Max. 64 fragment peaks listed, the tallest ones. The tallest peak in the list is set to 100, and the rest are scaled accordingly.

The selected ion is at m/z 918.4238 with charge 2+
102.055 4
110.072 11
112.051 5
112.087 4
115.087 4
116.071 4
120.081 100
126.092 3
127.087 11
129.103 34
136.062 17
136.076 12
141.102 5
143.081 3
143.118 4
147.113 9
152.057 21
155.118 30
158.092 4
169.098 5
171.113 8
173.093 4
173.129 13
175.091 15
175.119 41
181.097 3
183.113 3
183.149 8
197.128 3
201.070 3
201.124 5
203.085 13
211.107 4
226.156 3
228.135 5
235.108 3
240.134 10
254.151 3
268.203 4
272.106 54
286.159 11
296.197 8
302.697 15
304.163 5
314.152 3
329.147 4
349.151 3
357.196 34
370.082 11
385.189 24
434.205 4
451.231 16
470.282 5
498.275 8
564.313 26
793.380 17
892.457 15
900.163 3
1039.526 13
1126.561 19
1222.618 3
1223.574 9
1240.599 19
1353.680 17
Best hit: AMS[Phospho]ILNSFVNDIFER
Assignment confidence: 99%
Next best: none found
Calculated mass: 1834.8325 Da | Mass error: +0.3 ppm | Intensity explained: 57% | Species: Neurospora crassa | Measured neutral mass: 1834.833 Da | Stretches of unproven order: A1-M2, N10-D11
Peak assignments: 120.081 immonium F, 272.106 b3-98, 175.119 y1, 564.313 y4, 385.189 b4-98, 1126.561 y9, 1240.599 y10, 793.380 y6, 1353.680 y11, 451.231 y3, 175.091 a2, 892.457 y7, 203.085 b2, 1039.526 y8, 370.082 b3, 1223.574 y10-17, 498.275 b5-98, 304.163 y2, 228.135 internal LN, 158.092 y1-17, 112.087 immonium R-17, 102.055 immonium E, 434.205 y3-17, 329.147 internal VND, 349.151 internal NSF, 235.108 internal SF

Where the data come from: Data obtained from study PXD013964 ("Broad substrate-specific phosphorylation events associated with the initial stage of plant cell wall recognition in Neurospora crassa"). The sample was obtained from Neurospora crassa. Digest: trypsin. Analysis was carried out on Q Exactive.